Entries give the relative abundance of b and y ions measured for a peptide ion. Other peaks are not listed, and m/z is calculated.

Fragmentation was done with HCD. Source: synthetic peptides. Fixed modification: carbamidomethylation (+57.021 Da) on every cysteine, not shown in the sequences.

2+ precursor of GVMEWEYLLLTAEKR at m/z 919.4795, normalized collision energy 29
175.119 [509] = y1
288.138 [320] = b3
303.214 [200] = y2
417.180 [320] = b4
503.294 [170] = y4
603.260 [180] = b5
604.341 [569] = y5
618.353 [150] = y10++
711.393 [300] = y11++
717.425 [649] = y6
732.302 [160] = b6
775.914 [440] = y12++
830.509 [829] = y7
841.435 [240] = y13++
895.365 [140] = b7
943.594 [549] = y8
1106.657 [949] = y9
1235.699 [999] = y10
1421.779 [649] = y11
1550.821 [180] = y12

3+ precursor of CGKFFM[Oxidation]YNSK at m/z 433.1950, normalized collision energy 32
147.113 [733] = y1
218.059 [80] = b2
234.145 [773] = y2
256.129 [40] = y4++
346.154 [107] = b3
348.188 [639] = y3
403.181 [53] = y6++
493.223 [360] = b4
511.251 [999] = y4
540.763 [40] = y8++
569.273 [160] = y9++
640.291 [240] = b5
658.286 [306] = y5
787.327 [107] = b6
805.355 [173] = y6
952.423 [226] = y7

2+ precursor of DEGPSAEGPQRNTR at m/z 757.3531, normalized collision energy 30
175.119 [30] = y1
390.210 [20] = y3
414.725 [220] = y7++
557.220 [10] = b6
606.808 [30] = y11++
635.318 [450] = y12++
686.263 [30] = b7
699.840 [999] = y13++
828.443 [60] = y7
1339.587 [20] = b13

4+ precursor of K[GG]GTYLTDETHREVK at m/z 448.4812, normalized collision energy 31
147.113 [110] = y1
246.181 [90] = y2
300.167 [130] = b2
334.696 [20] = y5++
372.188 [40] = y9+++
375.224 [10] = y3
385.219 [60] = y6++
401.214 [160] = b3
449.741 [130] = y7++
507.254 [340] = y8++
531.325 [50] = y4
557.778 [999] = y9++
564.278 [310] = b4
614.320 [360] = y10++
668.384 [60] = y5
677.362 [50] = b5
695.852 [110] = y11++
769.432 [70] = y6
774.886 [10] = y13++
898.474 [40] = y7
1013.501 [40] = y8
1114.549 [30] = y9

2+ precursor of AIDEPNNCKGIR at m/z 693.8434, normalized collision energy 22
175.119 [120] = y1
185.128 [150] = b2
300.155 [170] = b3
345.224 [150] = y3
429.198 [260] = b4
479.748 [709] = y8++
544.269 [999] = y9++
601.783 [659] = y10++
658.325 [90] = y11++
747.393 [70] = y6
861.436 [80] = y7
958.489 [909] = y8
1042.462 [60] = b9
1087.531 [80] = y9
1202.558 [250] = y10

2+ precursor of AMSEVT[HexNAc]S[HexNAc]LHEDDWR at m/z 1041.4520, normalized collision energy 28
175.119 [30] = y1
203.085 [40] = b2
361.198 [999] = y2
419.159 [40] = b4
476.225 [100] = y3
518.228 [30] = b5
591.252 [50] = y4
720.295 [110] = y5
857.354 [300] = y6
940.413 [300] = y12++
970.438 [120] = y7
1879.819 [300] = y12

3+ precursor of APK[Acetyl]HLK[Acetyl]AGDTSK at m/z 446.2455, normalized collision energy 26
147.113 [133] = y1
169.097 [33] = b2
234.145 [67] = y2
238.634 [33] = b4++
335.193 [233] = y3
339.203 [33] = b3
374.695 [67] = y7++
380.229 [283] = b6++
415.748 [33] = b7++
431.237 [200] = y8++
476.262 [200] = b4
499.767 [100] = y9++
501.772 [150] = b9++
507.241 [216] = y5
552.296 [33] = b10++
578.278 [483] = y6
584.820 [500] = y10++
589.346 [33] = b5
633.346 [999] = y11++
748.384 [133] = y7
759.451 [67] = b6
861.468 [33] = y8
998.527 [83] = y9

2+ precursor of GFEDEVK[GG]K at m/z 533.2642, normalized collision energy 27
147.113 [130] = y1
205.097 [599] = b2
334.140 [110] = b3
389.251 [340] = y2
431.219 [70] = y6++
449.167 [80] = b4
488.319 [300] = y3
504.753 [300] = y7++
578.209 [80] = b5
617.362 [160] = y4
732.389 [929] = y5
861.431 [999] = y6

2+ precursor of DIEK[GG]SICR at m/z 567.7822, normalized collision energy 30
175.119 [210] = y1
229.118 [360] = b2
335.150 [280] = y2
358.161 [80] = b3
389.205 [130] = y5++
448.234 [220] = y3
453.727 [300] = y6++
510.269 [130] = y7++
535.266 [999] = y4
600.299 [80] = b4
687.331 [20] = b5
777.404 [639] = y5
906.446 [959] = y6
960.445 [20] = b7

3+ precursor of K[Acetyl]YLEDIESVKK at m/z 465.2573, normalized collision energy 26
147.113 [110] = y1
231.158 [100] = y4++
275.208 [160] = y2
295.679 [90] = y5++
334.176 [480] = b2
346.169 [20] = b5++
352.221 [300] = y6++
374.276 [80] = y3
409.735 [70] = y7++
447.260 [330] = b3
461.308 [769] = y4
474.256 [100] = y8++
530.798 [509] = y9++
576.303 [170] = b4
590.351 [889] = y5
612.330 [270] = y10++
691.330 [999] = b5
703.435 [110] = y6
804.414 [120] = b6
818.462 [190] = y7
933.456 [20] = b7
947.504 [150] = y8
1060.589 [20] = y9

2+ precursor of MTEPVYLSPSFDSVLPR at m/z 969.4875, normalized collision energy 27
175.119 [20] = y1
233.095 [60] = b2
272.172 [170] = y2
362.138 [80] = b3
385.256 [70] = y3
459.191 [60] = b4
509.272 [20] = y9++
552.788 [20] = y10++
558.259 [100] = b5
571.356 [120] = y5
686.383 [40] = y6
690.862 [30] = y12++
721.323 [100] = b6
788.922 [380] = y14++
833.452 [20] = y7
834.407 [100] = b7
853.443 [50] = y15++
920.484 [40] = y8
921.439 [70] = b8
1017.536 [959] = y9
1104.568 [999] = y10
1217.652 [490] = y11
1252.592 [30] = b11
1380.716 [410] = y12
1479.784 [50] = y13
1576.837 [170] = y14

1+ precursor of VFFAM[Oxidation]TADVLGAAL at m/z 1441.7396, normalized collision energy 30
247.144 [170] = b2
394.213 [230] = b3
465.250 [280] = b4
612.285 [350] = b5
713.333 [140] = b6
784.370 [170] = b7
899.397 [999] = b8
998.465 [310] = b9
1111.549 [110] = b10
1168.571 [70] = b11

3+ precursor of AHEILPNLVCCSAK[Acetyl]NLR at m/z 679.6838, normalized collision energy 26
175.119 [60] = y1
209.103 [40] = b2
288.203 [20] = y2
331.187 [40] = b6++
338.146 [50] = b3
365.714 [10] = y6++
388.208 [80] = b7++
402.246 [110] = y3
444.751 [290] = b8++
445.729 [50] = y7++
451.230 [80] = b4
494.285 [70] = b9++
525.745 [260] = y8++
564.314 [290] = b5
572.352 [110] = y4
574.300 [20] = b10++
575.279 [50] = y9++
643.389 [100] = y5
730.421 [250] = y6
737.369 [80] = y12++
775.410 [529] = b7
888.494 [440] = b8
890.451 [380] = y7
987.562 [190] = b9
1050.482 [999] = y8
1147.593 [20] = b10
1149.550 [120] = y9
1262.634 [10] = y10

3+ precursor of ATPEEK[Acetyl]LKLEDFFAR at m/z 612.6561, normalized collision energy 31
173.092 [224] = b2
175.119 [39] = y1
246.156 [26] = y2
393.224 [79] = y3
513.274 [66] = y8++
540.293 [224] = y4
569.816 [26] = y9++
654.869 [79] = y10++
655.320 [184] = y5
719.390 [329] = y11++
783.912 [342] = y12++
832.438 [999] = y13++
897.446 [302] = y7
1025.542 [158] = y8
1138.625 [92] = y9